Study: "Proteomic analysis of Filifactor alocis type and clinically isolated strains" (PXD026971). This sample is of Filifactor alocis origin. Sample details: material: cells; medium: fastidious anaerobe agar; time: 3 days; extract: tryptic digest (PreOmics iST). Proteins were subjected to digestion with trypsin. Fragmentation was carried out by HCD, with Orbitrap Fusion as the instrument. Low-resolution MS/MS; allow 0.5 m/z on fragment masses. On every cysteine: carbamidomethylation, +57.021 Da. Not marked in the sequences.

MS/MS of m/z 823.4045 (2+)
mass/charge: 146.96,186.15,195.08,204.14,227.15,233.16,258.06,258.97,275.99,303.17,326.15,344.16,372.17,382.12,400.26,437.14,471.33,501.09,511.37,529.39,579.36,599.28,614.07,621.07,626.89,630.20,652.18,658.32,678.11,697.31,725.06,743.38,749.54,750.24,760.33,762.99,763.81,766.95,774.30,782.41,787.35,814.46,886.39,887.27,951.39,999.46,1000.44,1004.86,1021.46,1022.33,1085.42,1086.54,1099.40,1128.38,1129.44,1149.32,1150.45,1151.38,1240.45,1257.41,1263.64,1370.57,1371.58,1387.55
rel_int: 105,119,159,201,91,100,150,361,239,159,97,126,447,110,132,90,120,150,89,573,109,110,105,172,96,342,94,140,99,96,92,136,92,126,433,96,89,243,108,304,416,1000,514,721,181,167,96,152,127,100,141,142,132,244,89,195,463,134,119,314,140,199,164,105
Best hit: QM(ox)IEEIVEEPEVGK (99%)
Modifications: oxidation on M2 | Chemical formula: C70H116N16O27S | Theoretical neutral mass: 1644.7917 Da | Mass error: +1.7 ppm | Bonds covered: 11 of 13 | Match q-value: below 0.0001 | Source protein: Polyribonucleotide nucleotidyltransferase (pnp, D6GRX8) | Residues: 607-620 | Species: Filifactor alocis | Precursor neutral mass: 1644.794 Da
Assignments: 146.96 is y1, 186.15 is y2-H2O, 204.14 is y2, 258.06 is b2-H2O, 258.97 is b2-NH3, 275.99 is b2, 303.17 is y3, 372.17 is b3-NH3, 501.09 is b4-NH3, 529.39 is y5, 630.20 is b5-NH3, 658.32 is y6, 743.38 is b6-NH3, 760.33 is b6, 787.35 is y7, 814.46 is precursor-H2O²⁺, 886.39 is y8, 999.46 is y9, 1000.44 is y9 M+1, 1099.40 is b9-H2O, 1128.38 is y10, 1129.44 is y10 M+1, 1240.45 is y11-NH3, 1257.41 is y11, 1370.57 is y12, 1371.58 is y12 M+1